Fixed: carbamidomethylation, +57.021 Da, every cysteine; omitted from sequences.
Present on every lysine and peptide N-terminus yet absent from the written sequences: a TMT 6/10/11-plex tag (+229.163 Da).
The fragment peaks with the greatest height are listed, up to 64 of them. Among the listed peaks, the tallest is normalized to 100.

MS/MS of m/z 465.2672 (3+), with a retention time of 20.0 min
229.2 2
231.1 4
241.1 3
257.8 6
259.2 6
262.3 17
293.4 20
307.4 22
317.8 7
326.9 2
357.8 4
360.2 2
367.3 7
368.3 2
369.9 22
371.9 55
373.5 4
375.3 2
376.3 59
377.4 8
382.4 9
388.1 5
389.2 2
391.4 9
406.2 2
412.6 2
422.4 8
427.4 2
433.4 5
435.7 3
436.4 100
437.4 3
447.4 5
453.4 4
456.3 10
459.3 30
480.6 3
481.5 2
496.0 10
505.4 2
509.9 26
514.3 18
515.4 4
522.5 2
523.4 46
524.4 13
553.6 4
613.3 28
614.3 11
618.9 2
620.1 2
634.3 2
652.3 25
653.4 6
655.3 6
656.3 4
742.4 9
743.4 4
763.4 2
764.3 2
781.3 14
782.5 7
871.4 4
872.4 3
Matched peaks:
- 376.3: y1
- 523.4: y2
- 262.3: y2++
- 371.9: b4++
- 871.4: b5
- 436.4: b5++
- 509.9: b6++
- 459.3: precursor-H2O+++
- 377.4: y1 iso1
- 524.4: y2 iso1
- 872.4: b5 iso1
Top candidate: ERVEQM(ox)K
Est. probability: 65%
Competing matches: QRDLEM(ox)K (prob. 5%); other (prob. 30%)
More than one sequence is compatible with the scan.

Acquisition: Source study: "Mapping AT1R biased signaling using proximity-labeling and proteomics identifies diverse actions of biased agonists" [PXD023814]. Sample from Homo sapiens. Conditions of this sample: material: cells (streptavidin-enriched proximity-labeled proteins); genotype: doxycycline-inducible AT1R-APEX overexpression; extract: biotin-streptavidin enrichment; method: TMT multiplexed labeling, Orbitrap. Proteolysis: trypsin. Note that fragmentation was by CID. The fragment scans are low resolution (about ±0.5 m/z).